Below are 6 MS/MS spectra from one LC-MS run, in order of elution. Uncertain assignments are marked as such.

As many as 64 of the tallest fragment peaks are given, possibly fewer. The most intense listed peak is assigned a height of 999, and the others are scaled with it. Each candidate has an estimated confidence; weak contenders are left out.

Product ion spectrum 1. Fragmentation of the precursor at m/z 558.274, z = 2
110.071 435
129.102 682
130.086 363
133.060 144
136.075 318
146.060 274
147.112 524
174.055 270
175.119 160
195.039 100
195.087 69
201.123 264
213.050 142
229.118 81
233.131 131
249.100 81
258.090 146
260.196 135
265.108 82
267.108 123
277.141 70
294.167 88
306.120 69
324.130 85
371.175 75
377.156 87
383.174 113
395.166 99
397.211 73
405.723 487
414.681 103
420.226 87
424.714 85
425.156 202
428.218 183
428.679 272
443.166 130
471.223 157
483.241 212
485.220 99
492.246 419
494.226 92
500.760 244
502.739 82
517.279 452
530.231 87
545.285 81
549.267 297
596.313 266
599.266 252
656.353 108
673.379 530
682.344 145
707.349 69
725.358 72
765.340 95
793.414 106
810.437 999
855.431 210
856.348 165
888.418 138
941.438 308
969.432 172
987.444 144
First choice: DW(kyn)HRPC(cam)LK
Probability: 0.90
Backbone bonds with an ion: 7 of 7
Protein match: Cysteine-rich protein 1 (CRIP1, P50238)
Species: Homo sapiens
Measured neutral mass: 1114.533 Da
What each peak is:
ion	m/z
imm H	110.07
y1-H2O	129.10
y1-NH3	130.09
y1	147.11
internal-PC(cam)	258.09
y2	260.20
internal-HR	294.17
internal-PC(cam)L	371.18
y6-NH3++	397.21
y6++	405.72
y3	420.23
b3-H2O	425.16
b6++	428.68
b3	443.17
b7++	485.22
y7-NH3++	492.25
y7++	500.76
y4	517.28
parent-H2O++	549.27
b4	599.27
y5-NH3	656.35
y5	673.38
y6-NH3	793.41
y6	810.44
b6	856.35
a7	941.44
b7	969.43

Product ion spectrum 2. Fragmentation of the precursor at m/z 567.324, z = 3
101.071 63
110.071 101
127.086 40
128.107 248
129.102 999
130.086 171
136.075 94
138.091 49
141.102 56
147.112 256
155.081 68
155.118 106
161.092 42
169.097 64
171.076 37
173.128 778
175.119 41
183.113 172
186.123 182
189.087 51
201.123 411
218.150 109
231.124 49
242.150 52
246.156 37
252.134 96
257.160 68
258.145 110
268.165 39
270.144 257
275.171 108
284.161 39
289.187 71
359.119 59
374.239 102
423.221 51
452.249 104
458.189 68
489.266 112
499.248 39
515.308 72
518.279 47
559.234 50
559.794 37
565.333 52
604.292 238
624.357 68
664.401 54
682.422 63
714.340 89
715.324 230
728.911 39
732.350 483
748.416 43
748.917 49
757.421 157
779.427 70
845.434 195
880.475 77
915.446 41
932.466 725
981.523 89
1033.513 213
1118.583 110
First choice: GKGPLKHTTDVIYAAK as its M+1 isotope
Probability: 0.99
Backbone bonds with an ion: 12 of 15
Protein match: Catenin alpha-3 (CTNNA3, Q9UI47)
Species: Homo sapiens
Measured neutral mass: 1698.950 Da (M+1 peak)
What each peak is:
ion	m/z
imm H	110.07
y1-H2O	129.10
y1-NH3	130.09
imm Y	136.08
y1	147.11
b2-NH3	169.10
b2	186.12
y2-NH3	201.12
y2	218.15
internal-GPL	268.17
y3	289.19
y4	452.25
b10++	518.28
y10++	559.79
y5	565.33
b12++	624.36
y6	664.40
y13++	728.91
y14-H2O++	748.42
y14-H2O++ isotope	748.92
y14++	757.42
y7	779.43
y8	880.48
y9	981.52
y10	1118.58

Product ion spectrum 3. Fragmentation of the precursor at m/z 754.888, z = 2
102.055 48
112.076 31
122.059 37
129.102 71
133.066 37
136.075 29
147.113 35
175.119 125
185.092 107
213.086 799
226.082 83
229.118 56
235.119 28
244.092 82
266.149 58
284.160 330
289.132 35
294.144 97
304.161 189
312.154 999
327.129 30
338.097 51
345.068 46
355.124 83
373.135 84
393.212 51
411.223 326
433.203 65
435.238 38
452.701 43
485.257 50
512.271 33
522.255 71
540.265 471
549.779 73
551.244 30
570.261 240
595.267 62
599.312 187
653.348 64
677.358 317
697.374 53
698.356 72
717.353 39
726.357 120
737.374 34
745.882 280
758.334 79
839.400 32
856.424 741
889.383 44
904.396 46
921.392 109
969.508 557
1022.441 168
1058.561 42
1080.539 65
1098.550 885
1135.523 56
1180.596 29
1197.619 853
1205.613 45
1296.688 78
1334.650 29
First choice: no peptide assigned
Measured neutral mass: 1507.761 Da

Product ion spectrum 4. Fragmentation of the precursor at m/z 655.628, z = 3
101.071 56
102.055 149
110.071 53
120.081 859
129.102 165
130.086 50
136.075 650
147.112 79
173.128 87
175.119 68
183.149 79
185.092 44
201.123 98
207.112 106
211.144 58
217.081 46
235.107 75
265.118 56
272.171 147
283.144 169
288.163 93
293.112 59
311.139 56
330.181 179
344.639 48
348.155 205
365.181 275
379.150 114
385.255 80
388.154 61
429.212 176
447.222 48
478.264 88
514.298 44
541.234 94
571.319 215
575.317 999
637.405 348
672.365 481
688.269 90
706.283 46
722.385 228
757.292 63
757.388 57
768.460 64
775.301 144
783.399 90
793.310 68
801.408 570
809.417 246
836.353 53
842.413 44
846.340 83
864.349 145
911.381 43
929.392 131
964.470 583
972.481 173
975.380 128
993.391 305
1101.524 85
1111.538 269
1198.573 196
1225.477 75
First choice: ETDRGM(ox)SAEYSFPIW(diox)K
Probability: 0.90
Backbone bonds with an ion: 10 of 15
Protein match: Sorting and assembly machinery component 50 homolog (SAMM50, Q9Y512)
Species: Homo sapiens
Measured neutral mass: 1963.862 Da
What each peak is:
ion	m/z
a1	102.06
imm F	120.08
y1-H2O	129.10
y1-NH3	130.09
imm Y	136.08
y1	147.11
internal-PI-CO	183.15
internal-SF-CO	207.11
internal-PI	211.14
internal-TD	217.08
internal-SF	235.11
internal-EY-CO	265.12
y4++	288.16
internal-EY	293.11
b6-H2O++	344.64
y2-NH3	348.16
y2	365.18
b7-H2O++	388.15
internal-PIW(diox)	429.21
y3	478.26
b5-H2O	541.23
y4	575.32
b6-H2O	688.27
b6	706.28
y5	722.39
b7-H2O	775.30
b7	793.31
y6	809.42
a8	836.35
b8-H2O	846.34
b8	864.35
b9-CH4SO	929.39
y7	972.48
b9-H2O	975.38
b9	993.39
y8	1101.52
b11-H2O	1225.48

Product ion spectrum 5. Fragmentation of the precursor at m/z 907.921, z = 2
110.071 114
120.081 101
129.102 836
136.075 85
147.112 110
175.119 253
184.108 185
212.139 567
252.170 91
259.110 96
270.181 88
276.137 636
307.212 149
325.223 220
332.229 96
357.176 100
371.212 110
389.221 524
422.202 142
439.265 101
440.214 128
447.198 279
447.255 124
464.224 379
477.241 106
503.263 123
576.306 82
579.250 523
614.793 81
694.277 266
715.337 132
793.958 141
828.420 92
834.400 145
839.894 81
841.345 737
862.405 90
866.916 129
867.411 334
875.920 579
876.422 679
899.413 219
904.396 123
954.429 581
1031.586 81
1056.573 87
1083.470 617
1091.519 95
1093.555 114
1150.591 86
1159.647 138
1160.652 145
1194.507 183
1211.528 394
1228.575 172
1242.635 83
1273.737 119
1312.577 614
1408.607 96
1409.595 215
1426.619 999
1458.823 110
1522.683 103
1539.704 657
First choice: M(ox)KLNTQEIFDDW(diox)AR
Probability: 0.90
Backbone bonds with an ion: 12 of 13
Protein match: Cytoplasmic dynein 1 heavy chain 1 (DYNC1H1, Q14204)
Species: Homo sapiens
Measured neutral mass: 1813.827 Da
What each peak is:
ion	m/z
imm F	120.08
y1	175.12
b2-CH4SO	212.14
b2-NH3	259.11
b2	276.14
b3-CH4SO	325.22
b3-H2O	371.21
b3	389.22
b7-H2O++	422.20
b4-CH4SO	439.27
y3-NH3	447.20
y3	464.22
b4	503.26
y4	579.25
y5	694.28
b6-NH3	715.34
y13++	834.40
y6	841.35
parent-CH4SO++	875.92
parent-CH4SO++ isotope	876.42
parent-NH3++	899.41
y7	954.43
y8	1083.47
y9-NH3	1194.51
y9	1211.53
y10	1312.58
y11-H2O	1408.61
y11-NH3	1409.60
y11	1426.62
y12-NH3	1522.68
y12	1539.70

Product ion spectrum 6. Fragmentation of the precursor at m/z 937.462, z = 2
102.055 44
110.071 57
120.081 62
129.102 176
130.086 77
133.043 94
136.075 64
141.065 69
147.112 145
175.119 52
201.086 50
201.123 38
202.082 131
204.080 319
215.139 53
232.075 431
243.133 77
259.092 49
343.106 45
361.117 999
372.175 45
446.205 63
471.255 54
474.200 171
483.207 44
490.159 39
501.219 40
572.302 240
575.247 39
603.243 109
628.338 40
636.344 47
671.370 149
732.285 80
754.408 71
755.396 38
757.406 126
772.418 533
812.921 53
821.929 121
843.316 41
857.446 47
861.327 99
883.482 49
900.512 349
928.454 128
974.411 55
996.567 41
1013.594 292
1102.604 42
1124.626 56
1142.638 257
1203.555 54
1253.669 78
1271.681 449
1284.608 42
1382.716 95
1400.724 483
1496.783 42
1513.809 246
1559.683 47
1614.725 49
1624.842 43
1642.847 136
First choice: C(cam)AELEEELKTVTNN(-nh3)LK
Probability: 0.35
Other possibilities: C(cam)AELEEELKTVTN(-nh3)NLK (0.35)
Measured neutral mass: 1872.909 Da
What each peak is (best match):
ion	m/z
imm E	102.06
y1-H2O	129.10
y1-NH3	130.09
a1	133.04
y1	147.11
internal-AE	201.09
internal-TV	201.12
a2	204.08
internal-EL-CO	215.14
b2	232.08
internal-EL	243.13
internal-EE	259.09
b3-H2O	343.11
b3	361.12
internal-ELE	372.18
a4	446.21
y4	471.26
b4	474.20
internal-ELEE	501.22
y5	572.30
a5	575.25
b5	603.24
y11++	636.34
y6	671.37
b6	732.29
y7-H2O	754.41
y7-NH3	755.40
y13++	757.41
y7	772.42
y14-H2O++	812.92
y14++	821.93
b7-H2O	843.32
y15++	857.45
b7	861.33
y8-NH3	883.48
y8	900.51
parent-H2O++	928.45
b8	974.41
y9-NH3	996.57
y9	1013.59
y10-H2O	1124.63
y10	1142.64
b10	1203.56
y11-H2O	1253.67
y11	1271.68
b11-H2O	1284.61
y12-H2O	1382.72
y12	1400.72
y13-NH3	1496.78
y13	1513.81
b14	1614.73
y14-H2O	1624.84
y14	1642.85

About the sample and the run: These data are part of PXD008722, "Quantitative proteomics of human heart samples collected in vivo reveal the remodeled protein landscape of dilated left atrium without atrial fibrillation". The sample was taken from Homo sapiens. Experimental condition: material: right atrium biopsy; clinical group: mitral valve regurgitation; fraction: 11. Enzyme: trypsin. The peptide ions were fragmented by HCD; the mass spectrometer was Q Exactive.